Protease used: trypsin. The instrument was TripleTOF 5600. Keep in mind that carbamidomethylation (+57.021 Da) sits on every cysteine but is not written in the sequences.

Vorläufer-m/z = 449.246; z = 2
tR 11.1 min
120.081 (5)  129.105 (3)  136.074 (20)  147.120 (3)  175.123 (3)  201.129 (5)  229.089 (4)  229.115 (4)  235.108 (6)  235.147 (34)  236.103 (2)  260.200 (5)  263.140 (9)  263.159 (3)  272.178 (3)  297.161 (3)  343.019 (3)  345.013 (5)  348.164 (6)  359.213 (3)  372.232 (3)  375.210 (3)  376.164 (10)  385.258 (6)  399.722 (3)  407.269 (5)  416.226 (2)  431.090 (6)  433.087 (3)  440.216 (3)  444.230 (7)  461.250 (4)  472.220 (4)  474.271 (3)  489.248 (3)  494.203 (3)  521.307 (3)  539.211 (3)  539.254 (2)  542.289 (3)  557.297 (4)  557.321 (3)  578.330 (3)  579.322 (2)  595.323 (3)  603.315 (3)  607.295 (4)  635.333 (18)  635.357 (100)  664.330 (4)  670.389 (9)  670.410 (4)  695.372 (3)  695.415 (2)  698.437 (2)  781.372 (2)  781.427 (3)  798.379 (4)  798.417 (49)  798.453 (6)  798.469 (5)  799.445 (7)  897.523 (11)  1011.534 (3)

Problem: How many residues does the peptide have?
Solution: Length: 8 residues.

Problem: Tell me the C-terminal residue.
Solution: The residue is lysine (K).

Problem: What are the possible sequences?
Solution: VYGGNFLK
Posterior probability: 99%

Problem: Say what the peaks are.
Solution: immonium F = 120.08, immonium Y = 136.07, a2 = 235.15, y2 = 260.20, b2 = 263.14, internal GGNF = 376.16, y3 = 407.27, y4 = 521.31, y5 = 578.33, y6 = 635.36, y7-NH3 = 781.37, y7 = 798.42

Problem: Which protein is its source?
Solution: Probable enoyl-CoA hydratase, mitochondrial (A0AAF5HZ20), residues 345 to 352; it is shared, with other genes numbering 1.

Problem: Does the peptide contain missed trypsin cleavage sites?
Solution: None.

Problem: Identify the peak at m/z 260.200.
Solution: m/z 260.200 corresponds to y2, i.e. the last 2 residues (LK), charge 1+.